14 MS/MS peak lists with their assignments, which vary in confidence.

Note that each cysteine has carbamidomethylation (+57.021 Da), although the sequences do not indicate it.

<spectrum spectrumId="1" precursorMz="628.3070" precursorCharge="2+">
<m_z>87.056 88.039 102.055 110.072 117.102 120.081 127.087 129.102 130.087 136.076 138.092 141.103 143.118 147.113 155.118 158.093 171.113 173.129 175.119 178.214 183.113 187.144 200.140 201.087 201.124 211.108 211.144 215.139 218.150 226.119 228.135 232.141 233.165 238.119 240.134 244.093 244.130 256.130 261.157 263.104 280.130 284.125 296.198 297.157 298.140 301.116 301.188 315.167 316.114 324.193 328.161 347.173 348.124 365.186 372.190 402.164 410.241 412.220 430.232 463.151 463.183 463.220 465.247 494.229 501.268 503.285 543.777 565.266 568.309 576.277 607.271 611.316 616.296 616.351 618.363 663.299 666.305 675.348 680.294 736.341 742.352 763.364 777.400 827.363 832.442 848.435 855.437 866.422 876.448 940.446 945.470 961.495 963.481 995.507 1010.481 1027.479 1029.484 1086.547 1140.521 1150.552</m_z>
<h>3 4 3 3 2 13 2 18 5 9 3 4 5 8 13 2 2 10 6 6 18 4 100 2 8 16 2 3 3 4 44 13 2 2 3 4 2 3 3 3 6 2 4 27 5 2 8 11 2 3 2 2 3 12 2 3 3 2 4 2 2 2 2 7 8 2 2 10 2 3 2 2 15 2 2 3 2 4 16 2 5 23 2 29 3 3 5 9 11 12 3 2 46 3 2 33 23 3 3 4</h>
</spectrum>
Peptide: NLSLFDAEM[Oxidation]AK via the M+1 peak (0.99)
Calculated monoisotopic mass: 1253.5962 Da | Residues the ladder does not order: N1-L2
Matched peaks: 200.140 = a2; 963.481 = y9-CH4SO; 228.135 = b2; 1027.479 = y9; 827.363 = y7; 297.157 = b3-H2O; 763.364 = y7-CH4SO; 129.102 = y1-H2O; 680.294 = y6; 211.108 = b2-NH3; 616.296 = y6-CH4SO; 120.081 = Imm-F; 365.186 = y3; 940.446 = y8; 876.448 = y8-CH4SO; 315.167 = b3; 565.266 = y5; 301.188 = y3-CH4SO; 147.113 = y1; 201.124 = y2-NH3; 501.268 = y5-CH4SO; 494.229 = y4; 298.140 = b3-NH3; 130.087 = y1-NH3; 430.232 = y4-CH4SO; 88.039 = Imm-D; 348.124 = int AEM[Oxidation]; 218.150 = y2; 261.157 = int LF; 263.104 = int FD; 87.056 = a1; 410.241 = b4-H2O; 102.055 = Imm-E; 233.165 = int LF-CO; 316.114 = int DAE; 463.220 = int SLFD; 463.183 = int FDAE; 201.087 = int AE; 463.151 = int DAEM[Oxidation]; 347.173 = y3-H2O

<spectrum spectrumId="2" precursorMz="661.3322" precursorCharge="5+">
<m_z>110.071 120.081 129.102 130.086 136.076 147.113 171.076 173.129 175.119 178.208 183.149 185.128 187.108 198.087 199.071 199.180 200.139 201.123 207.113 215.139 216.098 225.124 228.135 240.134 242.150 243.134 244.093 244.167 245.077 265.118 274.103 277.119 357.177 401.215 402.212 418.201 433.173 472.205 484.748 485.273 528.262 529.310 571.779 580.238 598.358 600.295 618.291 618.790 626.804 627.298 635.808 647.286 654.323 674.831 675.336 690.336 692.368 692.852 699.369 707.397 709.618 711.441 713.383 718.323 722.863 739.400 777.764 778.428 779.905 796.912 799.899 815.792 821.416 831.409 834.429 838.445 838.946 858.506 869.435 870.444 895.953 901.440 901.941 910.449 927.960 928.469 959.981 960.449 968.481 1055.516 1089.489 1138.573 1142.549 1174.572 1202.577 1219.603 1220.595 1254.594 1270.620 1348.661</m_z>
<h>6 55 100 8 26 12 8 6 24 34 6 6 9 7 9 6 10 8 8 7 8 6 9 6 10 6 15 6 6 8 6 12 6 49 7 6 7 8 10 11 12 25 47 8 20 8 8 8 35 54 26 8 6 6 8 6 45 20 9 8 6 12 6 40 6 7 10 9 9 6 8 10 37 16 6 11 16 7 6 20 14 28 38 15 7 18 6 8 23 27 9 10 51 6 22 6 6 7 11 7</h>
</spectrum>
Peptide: EYKPM[Oxidation]ALEEIKNIEDVLQSSFEYKPER via the M+1 peak (0.98)
Calculated monoisotopic mass: 3300.6224 Da | Residues the ladder does not order: E1-I10, K11-D15, P25-E26
Matched peaks: 120.081 = Imm-F; 627.298 = y10-NH3 2+; 1142.549 = y9; 401.215 = y3; 571.779 = y9 2+; 692.368 = y5; 718.323 = b6-H2O; 901.941 = b15-NH3 2+; 821.416 = y6; 626.804 = y10-H2O 2+; 901.440 = b15-H2O 2+; 1055.516 = y8; 635.808 = y10 2+; 136.076 = Imm-Y; 529.310 = y4; 175.119 = y1; 968.481 = y7; 1202.577 = b10-H2O; 831.409 = b7-H2O; 910.449 = b15 2+; 277.119 = int FE; 528.262 = y8 2+; 1270.620 = y10; 485.273 = int EIKN; 200.139 = int NI-CO; 242.150 = int LQ; 484.748 = y7 2+; 228.135 = int NI; 1089.489 = b9-H2O; 960.449 = b8-H2O; 265.118 = a2; 216.098 = int QS; 472.205 = int NIED; 647.286 = b5-H2O; 215.139 = int LE-CO; 402.212 = y6-H2O 2+; 198.087 = int QS-H2O; 722.863 = b12-H2O 2+; 1220.595 = b10; 245.077 = int ED; 185.128 = int AL; 243.134 = int LE; 357.177 = int NIE; 225.124 = int LE-H2O; 959.981 = b16 2+

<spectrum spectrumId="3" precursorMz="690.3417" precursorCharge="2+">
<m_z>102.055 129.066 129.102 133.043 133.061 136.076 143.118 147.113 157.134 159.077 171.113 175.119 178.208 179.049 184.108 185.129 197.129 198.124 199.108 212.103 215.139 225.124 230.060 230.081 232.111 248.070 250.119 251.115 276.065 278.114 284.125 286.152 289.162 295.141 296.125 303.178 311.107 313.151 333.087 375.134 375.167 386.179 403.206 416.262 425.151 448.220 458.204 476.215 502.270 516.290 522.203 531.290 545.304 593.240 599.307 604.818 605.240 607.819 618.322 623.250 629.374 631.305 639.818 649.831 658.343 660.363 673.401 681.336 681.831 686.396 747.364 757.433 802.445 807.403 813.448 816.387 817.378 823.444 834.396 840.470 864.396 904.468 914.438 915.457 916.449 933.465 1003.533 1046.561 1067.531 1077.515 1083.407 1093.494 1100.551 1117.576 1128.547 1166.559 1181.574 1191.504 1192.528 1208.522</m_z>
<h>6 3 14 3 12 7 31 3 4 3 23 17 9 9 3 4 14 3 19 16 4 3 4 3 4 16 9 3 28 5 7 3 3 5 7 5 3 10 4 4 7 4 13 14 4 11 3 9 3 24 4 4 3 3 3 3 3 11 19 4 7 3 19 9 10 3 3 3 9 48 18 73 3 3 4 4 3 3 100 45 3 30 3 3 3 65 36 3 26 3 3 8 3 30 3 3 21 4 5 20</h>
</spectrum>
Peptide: TPNYM[Oxidation]AGIINNR (0.99)
Calculated monoisotopic mass: 1378.6663 Da | Residues the ladder does not order: none
Matched peaks: 757.433 = y7; 686.396 = y6; 840.470 = y8-CH4SO; 1003.533 = y9-CH4SO; 1117.576 = y10-CH4SO; 904.468 = y8; 1067.531 = y9; 516.290 = y4; 171.113 = a2; 1181.574 = y10; 199.108 = b2; 639.818 = y11 2+; 175.119 = y1; 403.206 = y3; 607.819 = y11-CH4SO 2+; 448.220 = a4; 658.343 = p-CH4SO 2+; 313.151 = b3; 681.831 = p-NH3 2+; 476.215 = b4; 629.374 = y5; 375.167 = int PNY; 296.125 = b3-NH3; 136.076 = Imm-Y; 295.141 = b3-H2O; 623.250 = b5; 522.203 = int PNYM[Oxidation]; 386.179 = y3-NH3; 425.151 = int NYM[Oxidation]; 631.305 = y11-NH3 2+; 289.162 = y2; 605.240 = b5-H2O; 681.336 = p-H2O 2+; 864.396 = b8; 458.204 = b4-H2O; 593.240 = int PNYM[Oxidation]A

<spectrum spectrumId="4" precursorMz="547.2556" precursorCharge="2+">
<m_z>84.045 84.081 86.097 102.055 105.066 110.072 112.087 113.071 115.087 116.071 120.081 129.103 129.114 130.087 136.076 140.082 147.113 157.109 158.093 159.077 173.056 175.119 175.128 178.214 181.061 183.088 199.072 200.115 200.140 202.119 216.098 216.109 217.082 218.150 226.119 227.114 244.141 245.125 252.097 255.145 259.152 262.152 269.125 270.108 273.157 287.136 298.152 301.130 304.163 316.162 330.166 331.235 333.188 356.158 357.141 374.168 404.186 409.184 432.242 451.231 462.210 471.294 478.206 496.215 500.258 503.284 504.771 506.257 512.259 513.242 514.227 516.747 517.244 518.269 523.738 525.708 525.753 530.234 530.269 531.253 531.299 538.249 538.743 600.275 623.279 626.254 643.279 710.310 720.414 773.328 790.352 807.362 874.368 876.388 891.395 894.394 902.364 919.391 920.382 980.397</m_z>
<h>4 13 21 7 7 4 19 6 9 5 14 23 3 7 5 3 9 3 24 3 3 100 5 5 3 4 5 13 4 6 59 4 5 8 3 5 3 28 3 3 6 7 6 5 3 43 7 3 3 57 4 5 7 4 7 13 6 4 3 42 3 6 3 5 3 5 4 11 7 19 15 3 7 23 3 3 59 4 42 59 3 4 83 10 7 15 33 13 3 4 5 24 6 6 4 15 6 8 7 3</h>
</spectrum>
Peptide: [Acetyl]-RSPSGDFER via the M+1 peak (0.90)
Calculated monoisotopic mass: 1091.4996 Da | Residues the ladder does not order: G5-D6
Matched peaks: 175.119 = y1; 538.743 = p-NH3 2+ isotope; 287.136 = y2-NH3; 451.231 = y3; 807.362 = y7; 158.093 = y1-NH3; 112.087 = Imm-R-NH3; 894.394 = y8; 120.081 = Imm-F; 710.310 = y6; 357.141 = int PSGD; 102.055 = Imm-E; 623.279 = y5; 404.186 = y7 2+; 269.125 = b2-NH3; 876.388 = y8-H2O; 84.045 = Imm-E-H2O; 538.249 = p-NH3 2+; 129.114 = Imm-R; 157.109 = y1-H2O; 304.163 = y2

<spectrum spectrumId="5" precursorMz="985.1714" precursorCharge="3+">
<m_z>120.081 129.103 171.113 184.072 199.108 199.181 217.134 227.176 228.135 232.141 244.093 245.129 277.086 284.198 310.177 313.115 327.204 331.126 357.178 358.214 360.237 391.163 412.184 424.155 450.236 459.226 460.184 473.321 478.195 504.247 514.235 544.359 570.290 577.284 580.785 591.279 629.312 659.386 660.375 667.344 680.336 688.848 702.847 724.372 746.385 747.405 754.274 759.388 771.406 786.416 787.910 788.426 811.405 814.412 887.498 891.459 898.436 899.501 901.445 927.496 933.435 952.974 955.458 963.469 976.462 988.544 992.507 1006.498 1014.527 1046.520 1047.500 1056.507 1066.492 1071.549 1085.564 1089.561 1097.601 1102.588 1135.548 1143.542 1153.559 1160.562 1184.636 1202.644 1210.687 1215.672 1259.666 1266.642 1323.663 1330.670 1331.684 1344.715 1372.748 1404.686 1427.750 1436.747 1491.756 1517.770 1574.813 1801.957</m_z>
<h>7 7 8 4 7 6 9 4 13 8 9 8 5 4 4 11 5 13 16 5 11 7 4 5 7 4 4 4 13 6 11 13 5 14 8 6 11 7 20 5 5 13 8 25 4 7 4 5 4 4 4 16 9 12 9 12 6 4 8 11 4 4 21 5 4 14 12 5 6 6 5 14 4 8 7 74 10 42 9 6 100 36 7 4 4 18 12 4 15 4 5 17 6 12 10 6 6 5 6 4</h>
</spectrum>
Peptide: INEFSPTKENPFILGLPTGSSPIGM[Oxidation]YK (0.99)
Calculated monoisotopic mass: 2952.4943 Da | Residues the ladder does not order: I1-N2, P6-E9, P22-I23, G24-M25, Y26-K27
Matched peaks: 1153.559 = y11; 1089.561 = y11-CH4SO; 1160.562 = b10; 724.372 = y6; 955.458 = y9; 660.375 = y6-CH4SO; 357.178 = b3; 1323.663 = y13; 577.284 = y11 2+; 1056.507 = y10; 228.135 = b2; 478.195 = int NEFS; 1259.666 = y13-CH4SO; 1404.686 = b12; 992.507 = y10-CH4SO; 891.459 = y9-CH4SO; 629.312 = b11 2+; 514.235 = y4; 811.405 = y7; 1135.548 = y11-H2O; 702.847 = b12 2+; 580.785 = b10 2+; 129.103 = y1-H2O; 120.081 = Imm-F; 391.163 = int NEF; 450.236 = b8-H2O 2+; 747.405 = y7-CH4SO; 591.279 = b5; 898.436 = y8; 1046.520 = b9; 1372.748 = y14-CH4SO; 1436.747 = y14; 1143.542 = b10-NH3; 504.247 = b4; 1517.770 = b13; 667.344 = int PTKENP; 570.290 = int PTKEN; 759.388 = b13 2+; 358.214 = int PFI; 327.204 = int PTK; 284.198 = int ILG; 1266.642 = y12; 1202.644 = y12-CH4SO; 310.177 = y2

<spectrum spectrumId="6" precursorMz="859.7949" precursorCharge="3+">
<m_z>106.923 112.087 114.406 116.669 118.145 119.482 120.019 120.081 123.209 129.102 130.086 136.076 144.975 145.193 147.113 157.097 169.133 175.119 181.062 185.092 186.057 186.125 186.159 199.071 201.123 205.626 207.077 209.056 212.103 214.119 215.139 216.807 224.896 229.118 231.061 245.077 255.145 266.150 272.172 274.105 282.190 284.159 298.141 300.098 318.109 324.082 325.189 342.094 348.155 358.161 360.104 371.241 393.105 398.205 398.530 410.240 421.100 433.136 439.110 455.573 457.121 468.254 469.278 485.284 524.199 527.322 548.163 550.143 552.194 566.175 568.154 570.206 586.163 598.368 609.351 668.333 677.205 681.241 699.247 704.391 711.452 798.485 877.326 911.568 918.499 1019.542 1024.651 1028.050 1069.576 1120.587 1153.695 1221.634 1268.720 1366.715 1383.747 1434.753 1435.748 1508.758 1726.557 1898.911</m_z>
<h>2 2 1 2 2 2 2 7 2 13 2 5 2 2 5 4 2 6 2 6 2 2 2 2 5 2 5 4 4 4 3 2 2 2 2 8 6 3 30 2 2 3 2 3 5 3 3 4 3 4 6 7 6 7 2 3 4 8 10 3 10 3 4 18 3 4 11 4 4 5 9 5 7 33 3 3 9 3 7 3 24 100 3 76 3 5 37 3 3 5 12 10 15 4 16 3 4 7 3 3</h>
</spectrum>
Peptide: no confident match

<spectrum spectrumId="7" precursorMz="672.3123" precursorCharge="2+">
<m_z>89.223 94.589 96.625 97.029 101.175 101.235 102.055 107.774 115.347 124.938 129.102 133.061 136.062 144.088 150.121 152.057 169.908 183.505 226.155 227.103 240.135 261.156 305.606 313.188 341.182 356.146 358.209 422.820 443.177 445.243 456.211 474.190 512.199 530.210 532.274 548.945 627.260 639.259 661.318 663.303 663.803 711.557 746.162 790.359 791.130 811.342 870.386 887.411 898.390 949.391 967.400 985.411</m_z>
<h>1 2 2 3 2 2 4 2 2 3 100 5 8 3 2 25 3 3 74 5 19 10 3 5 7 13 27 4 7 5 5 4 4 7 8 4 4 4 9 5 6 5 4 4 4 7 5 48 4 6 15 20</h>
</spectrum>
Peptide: [Glu->pyro-Glu]-ESEKPEESSPKN via the M+1 peak (0.99)
Calculated monoisotopic mass: 1341.6048 Da | Residues the ladder does not order: E1-K4
Matched peaks: 887.411 = y8; 358.209 = y3; 985.411 = b9; 967.400 = b9-H2O; 356.146 = int PEE; 261.156 = y2; 661.318 = y6; 532.274 = y5; 530.210 = int PEESS; 443.177 = int PEES; 341.182 = y3-NH3; 811.342 = b7; 663.803 = p-NH3 2+ isotope; 663.303 = p-NH3 2+; 133.061 = y1; 445.243 = y4; 313.188 = int SPK; 870.386 = y8-NH3; 456.211 = b4; 627.260 = int PEESSP; 790.359 = y7; 102.055 = Imm-E

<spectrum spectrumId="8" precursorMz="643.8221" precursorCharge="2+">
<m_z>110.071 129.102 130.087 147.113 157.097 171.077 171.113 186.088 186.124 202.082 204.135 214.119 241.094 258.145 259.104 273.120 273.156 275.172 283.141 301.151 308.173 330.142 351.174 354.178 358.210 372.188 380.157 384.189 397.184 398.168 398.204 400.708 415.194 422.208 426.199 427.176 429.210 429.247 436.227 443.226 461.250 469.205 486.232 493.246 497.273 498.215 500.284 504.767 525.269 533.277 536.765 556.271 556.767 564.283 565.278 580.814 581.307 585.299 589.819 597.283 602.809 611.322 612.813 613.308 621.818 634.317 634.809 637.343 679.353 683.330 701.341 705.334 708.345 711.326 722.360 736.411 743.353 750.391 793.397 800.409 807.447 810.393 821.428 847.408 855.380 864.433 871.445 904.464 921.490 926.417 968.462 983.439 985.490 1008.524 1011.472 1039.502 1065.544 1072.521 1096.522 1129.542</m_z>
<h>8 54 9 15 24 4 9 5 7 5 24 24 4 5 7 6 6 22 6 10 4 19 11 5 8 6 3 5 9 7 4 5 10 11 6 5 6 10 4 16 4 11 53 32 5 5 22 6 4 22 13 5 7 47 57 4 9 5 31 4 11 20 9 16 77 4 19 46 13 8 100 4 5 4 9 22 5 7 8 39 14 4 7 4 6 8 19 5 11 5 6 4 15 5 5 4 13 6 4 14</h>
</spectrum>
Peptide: [Acetyl]-LGSNAVHAAM[Oxidation]AGK via the M+2 peak (0.99)
Calculated monoisotopic mass: 1283.6292 Da | Residues the ladder does not order: none
Matched peaks: 701.341 = y7; 565.278 = y12 2+; 129.102 = y1-H2O; 564.283 = y6; 637.343 = y7-CH4SO; 800.409 = y8; 493.246 = y5; 204.135 = y2; 736.411 = y8-CH4SO; 275.172 = y3; 500.284 = y6-CH4SO; 533.277 = y12-CH4SO 2+; 871.445 = y9; 330.142 = int GSNA; 985.490 = y10; 147.113 = y1; 807.447 = y9-CH4SO; 1129.542 = y12; 536.765 = y11 2+; 1065.544 = y12-CH4SO; 921.490 = y10-CH4SO; 422.208 = y4; 351.174 = y7 2+; 429.247 = y5-CH4SO; 130.087 = y1-NH3; 110.071 = Imm-H; 358.210 = y4-CH4SO; 556.767 = y12-NH3 2+; 259.104 = int GSN; 186.124 = y2-H2O; 504.767 = y11-CH4SO 2+; 372.188 = int SNAV; 1072.521 = y11; 273.120 = int SNA; 968.462 = y10-NH3; 400.708 = y8 2+; 427.176 = int HAAM[Oxidation]; 1008.524 = y11-CH4SO; 556.271 = y12-H2O 2+; 258.145 = y3-NH3; 436.227 = y9 2+; 308.173 = int AVH; 241.094 = int GSN-H2O

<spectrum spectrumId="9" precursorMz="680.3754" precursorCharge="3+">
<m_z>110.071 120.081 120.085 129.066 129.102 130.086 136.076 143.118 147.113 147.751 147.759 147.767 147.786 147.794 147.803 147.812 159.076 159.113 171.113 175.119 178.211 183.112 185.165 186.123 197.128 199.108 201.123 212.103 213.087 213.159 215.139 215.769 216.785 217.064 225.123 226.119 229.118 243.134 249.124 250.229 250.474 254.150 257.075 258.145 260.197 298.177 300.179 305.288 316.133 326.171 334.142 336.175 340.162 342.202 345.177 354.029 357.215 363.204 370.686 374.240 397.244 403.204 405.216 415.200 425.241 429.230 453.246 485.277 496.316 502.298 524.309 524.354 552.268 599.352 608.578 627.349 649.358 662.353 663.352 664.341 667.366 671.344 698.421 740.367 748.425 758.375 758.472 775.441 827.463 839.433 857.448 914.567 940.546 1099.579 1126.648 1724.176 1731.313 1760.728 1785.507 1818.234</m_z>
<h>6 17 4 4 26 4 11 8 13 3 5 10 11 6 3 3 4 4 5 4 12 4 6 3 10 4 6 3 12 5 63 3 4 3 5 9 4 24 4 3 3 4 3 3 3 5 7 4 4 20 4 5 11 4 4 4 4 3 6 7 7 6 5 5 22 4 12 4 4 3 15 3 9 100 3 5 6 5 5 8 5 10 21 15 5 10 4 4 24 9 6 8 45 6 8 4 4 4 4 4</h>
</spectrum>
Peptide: EIPDLVVM[Oxidation]SVLEVPQNIK (0.99)
Calculated monoisotopic mass: 2038.1020 Da | Residues the ladder does not order: E1-I2, P3-V6, V7-M8, S9-V10
Matched peaks: 599.352 = y5; 215.139 = a2; 940.546 = y8; 129.102 = y1-H2O; 243.134 = b2; 827.463 = y7; 425.241 = int PDLV; 698.421 = y6; 326.171 = int IPD; 524.309 = int PDLVV; 147.113 = y1; 213.087 = int PD; 453.246 = int PQNI; 340.162 = int PQN; 671.344 = int PDLVVM[Oxidation]; 197.128 = int VP; 226.119 = int PQ; 1126.648 = y10; 300.179 = y5 2+; 374.240 = y3; 1099.579 = b10; 201.123 = int DL-CO; 649.358 = b6-H2O; 185.165 = int LV-CO; 667.366 = b6; 213.159 = int LV; 748.425 = b7-H2O; 225.123 = b2-H2O; 316.133 = int VM[Oxidation]S-H2O; 130.086 = y1-NH3; 334.142 = int VM[Oxidation]S; 429.230 = int SVLE; 342.202 = int VLE; 229.118 = int DL; 485.277 = y4-NH3; 357.215 = y3-NH3; 260.197 = y2; 502.298 = y4

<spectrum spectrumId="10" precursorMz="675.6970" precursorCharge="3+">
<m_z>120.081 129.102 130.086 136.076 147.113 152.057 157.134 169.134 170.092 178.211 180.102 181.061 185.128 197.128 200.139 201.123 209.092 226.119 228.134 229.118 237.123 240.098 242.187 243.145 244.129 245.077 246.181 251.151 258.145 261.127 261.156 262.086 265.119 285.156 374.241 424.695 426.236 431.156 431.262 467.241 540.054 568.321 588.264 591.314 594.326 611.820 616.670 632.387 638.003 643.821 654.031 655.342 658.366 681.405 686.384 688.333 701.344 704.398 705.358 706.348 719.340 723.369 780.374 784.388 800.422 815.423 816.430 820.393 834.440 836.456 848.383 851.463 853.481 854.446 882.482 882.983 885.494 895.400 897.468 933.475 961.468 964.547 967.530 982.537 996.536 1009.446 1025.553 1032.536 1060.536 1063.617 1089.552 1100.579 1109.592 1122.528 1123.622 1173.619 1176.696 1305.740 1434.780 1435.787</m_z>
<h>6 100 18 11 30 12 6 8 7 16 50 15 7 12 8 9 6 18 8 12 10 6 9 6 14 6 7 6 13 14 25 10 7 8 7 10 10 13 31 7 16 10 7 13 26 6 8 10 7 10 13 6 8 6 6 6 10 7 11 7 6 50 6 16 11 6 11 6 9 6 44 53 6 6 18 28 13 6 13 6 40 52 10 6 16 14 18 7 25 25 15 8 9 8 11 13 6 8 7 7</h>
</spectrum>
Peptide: LM[Oxidation]SNKEEIVLKEYGLNK via the M+1 peak (0.99)
Calculated monoisotopic mass: 2023.0660 Da | Residues the ladder does not order: L1-M2, S3-K5
Matched peaks: 129.102 = y1-H2O; 851.463 = y7; 964.547 = y8; 723.369 = y6; 848.383 = b7; 961.468 = b8; 431.262 = y4; 147.113 = y1; 594.326 = y5; 1060.536 = b9; 261.156 = y2; 1063.617 = y9; 130.086 = y1-NH3; 784.388 = b7-CH4SO; 996.536 = b9-CH4SO; 244.129 = y2-NH3; 261.127 = b2; 897.468 = b8-CH4SO; 1173.619 = b10; 258.145 = int KE; 654.031 = p-CH4SO 3+; 197.128 = b2-CH4SO; 136.076 = Imm-Y; 705.358 = y6-H2O; 424.695 = b7 2+; 426.236 = y7 2+; 834.440 = y7-NH3; 242.187 = int LK; 1305.740 = y11; 200.139 = int LN-CO; 228.134 = int LN; 285.156 = int GLN; 374.241 = y3; 706.348 = y6-NH3; 1435.787 = y12 isotope; 1032.536 = a9; 1434.780 = y12; 719.340 = b6; 655.342 = b6-CH4SO; 243.145 = y2-H2O; 933.475 = a8; 820.393 = a7; 1176.696 = y10

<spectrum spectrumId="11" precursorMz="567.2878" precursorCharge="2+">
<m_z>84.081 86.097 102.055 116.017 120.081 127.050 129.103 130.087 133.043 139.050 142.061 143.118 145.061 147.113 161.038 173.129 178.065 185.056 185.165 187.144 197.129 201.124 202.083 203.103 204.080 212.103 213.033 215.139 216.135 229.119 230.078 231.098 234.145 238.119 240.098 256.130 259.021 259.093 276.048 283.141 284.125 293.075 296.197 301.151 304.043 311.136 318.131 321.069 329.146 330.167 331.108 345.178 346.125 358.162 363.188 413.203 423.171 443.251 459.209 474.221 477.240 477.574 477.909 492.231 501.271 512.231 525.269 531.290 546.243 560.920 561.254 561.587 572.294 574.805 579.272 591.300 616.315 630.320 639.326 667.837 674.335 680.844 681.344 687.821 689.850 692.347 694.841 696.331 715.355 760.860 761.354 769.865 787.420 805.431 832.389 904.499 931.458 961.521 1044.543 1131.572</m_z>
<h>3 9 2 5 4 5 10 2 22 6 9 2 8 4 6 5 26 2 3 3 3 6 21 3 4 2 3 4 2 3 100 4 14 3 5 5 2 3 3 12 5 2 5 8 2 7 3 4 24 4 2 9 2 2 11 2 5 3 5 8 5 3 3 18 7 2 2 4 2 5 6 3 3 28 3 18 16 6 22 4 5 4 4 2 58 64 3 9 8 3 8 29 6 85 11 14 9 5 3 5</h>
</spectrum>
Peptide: N[Deamidated]NVITIDN[Deamidated]TK (0.75)
Matched peaks: 230.078 = b2; 805.431 = y7; 692.347 = y6; 329.146 = b3; 202.083 = a2; 591.300 = y5; 904.499 = y8; 363.188 = y3; 129.103 = y1-H2O; 86.097 = Imm-L/I; 345.178 = y3-H2O; 301.151 = a3; 311.136 = b3-H2O; 787.420 = y7-H2O; 201.124 = int ID-CO; 674.335 = y6-H2O; 147.113 = y1; 330.167 = int TID; 215.139 = int IT; 443.251 = int ITID; 84.081 = Imm-K-NH3; 197.129 = int IT-H2O; 229.119 = int ID; 187.144 = int IT-CO; 525.269 = b5-H2O; 130.087 = y1-NH3

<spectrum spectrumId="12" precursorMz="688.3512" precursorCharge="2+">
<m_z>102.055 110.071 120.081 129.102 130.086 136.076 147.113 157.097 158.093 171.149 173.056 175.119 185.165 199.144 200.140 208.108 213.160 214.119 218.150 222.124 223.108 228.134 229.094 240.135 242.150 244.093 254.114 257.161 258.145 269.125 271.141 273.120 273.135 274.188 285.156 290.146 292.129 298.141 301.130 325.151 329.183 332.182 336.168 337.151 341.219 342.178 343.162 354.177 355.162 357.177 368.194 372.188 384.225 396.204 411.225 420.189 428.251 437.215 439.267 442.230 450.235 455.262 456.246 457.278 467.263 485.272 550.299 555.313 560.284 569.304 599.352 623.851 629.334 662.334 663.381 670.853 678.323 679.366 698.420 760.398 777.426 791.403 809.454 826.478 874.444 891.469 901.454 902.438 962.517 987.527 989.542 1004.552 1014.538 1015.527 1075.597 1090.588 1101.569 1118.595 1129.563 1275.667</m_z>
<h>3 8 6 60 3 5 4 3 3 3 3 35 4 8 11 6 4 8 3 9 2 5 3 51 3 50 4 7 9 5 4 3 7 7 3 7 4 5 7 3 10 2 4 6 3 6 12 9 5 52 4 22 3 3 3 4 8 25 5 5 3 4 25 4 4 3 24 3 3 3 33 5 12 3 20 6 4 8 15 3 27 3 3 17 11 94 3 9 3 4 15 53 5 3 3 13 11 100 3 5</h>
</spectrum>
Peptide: no reliable match

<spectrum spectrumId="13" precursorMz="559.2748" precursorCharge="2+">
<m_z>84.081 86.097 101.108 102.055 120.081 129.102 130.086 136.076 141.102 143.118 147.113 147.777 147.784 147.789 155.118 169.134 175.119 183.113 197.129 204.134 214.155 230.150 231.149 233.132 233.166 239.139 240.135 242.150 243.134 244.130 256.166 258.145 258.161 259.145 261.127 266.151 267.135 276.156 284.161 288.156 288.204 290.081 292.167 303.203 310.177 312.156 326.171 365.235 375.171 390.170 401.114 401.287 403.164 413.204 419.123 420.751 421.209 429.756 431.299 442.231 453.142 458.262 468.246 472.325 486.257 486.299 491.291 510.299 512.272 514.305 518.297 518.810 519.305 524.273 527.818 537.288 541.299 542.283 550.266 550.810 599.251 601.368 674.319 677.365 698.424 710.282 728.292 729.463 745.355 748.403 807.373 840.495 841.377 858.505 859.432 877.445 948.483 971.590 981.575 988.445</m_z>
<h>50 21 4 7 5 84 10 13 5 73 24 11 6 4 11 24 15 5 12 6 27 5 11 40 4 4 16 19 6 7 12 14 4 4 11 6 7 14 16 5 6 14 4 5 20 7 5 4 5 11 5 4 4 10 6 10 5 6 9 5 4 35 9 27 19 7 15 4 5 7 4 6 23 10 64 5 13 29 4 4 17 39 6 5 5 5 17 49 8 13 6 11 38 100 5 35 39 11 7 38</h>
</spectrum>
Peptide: KFIECEYK via the M+1 peak (0.99)
Calculated monoisotopic mass: 1115.5321 Da | Residues the ladder does not order: C5-E6
Matched peaks: 129.102 = y1-H2O; 84.081 = Imm-K-NH3; 988.445 = y7; 841.377 = y6; 147.113 = y1; 519.305 = b4 isotope; 86.097 = Imm-L/I; 310.177 = y2; 599.251 = y4; 728.292 = y5; 136.076 = Imm-Y; 130.086 = y1-NH3; 102.055 = Imm-E; 807.373 = b6; 710.282 = y5-H2O; 120.081 = Imm-F; 421.209 = y3-H2O; 550.266 = p-NH3 2+; 518.297 = b4; 101.108 = a1; 258.161 = b2-H2O; 259.145 = b2-NH3; 292.167 = y2-H2O

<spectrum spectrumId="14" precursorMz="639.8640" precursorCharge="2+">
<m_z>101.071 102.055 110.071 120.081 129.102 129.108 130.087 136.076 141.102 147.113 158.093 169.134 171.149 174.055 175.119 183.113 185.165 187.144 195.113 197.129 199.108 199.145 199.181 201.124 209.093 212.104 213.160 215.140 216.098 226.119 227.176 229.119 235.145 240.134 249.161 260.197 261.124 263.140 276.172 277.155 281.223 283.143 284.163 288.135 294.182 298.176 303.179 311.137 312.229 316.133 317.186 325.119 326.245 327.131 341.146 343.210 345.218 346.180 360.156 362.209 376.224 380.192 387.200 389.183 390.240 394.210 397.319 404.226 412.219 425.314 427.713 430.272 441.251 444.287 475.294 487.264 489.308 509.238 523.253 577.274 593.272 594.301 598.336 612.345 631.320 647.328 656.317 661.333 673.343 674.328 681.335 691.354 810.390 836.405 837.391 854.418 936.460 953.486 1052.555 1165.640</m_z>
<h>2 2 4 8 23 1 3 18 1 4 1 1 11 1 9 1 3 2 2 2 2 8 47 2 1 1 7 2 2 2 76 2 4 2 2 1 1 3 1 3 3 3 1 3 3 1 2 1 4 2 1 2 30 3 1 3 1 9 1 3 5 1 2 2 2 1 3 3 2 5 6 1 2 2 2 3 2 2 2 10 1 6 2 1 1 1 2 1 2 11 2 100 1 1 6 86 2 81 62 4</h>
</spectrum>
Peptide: unknown

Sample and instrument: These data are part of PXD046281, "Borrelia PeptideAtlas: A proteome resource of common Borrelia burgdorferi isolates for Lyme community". Source organism: Borreliella burgdorferi. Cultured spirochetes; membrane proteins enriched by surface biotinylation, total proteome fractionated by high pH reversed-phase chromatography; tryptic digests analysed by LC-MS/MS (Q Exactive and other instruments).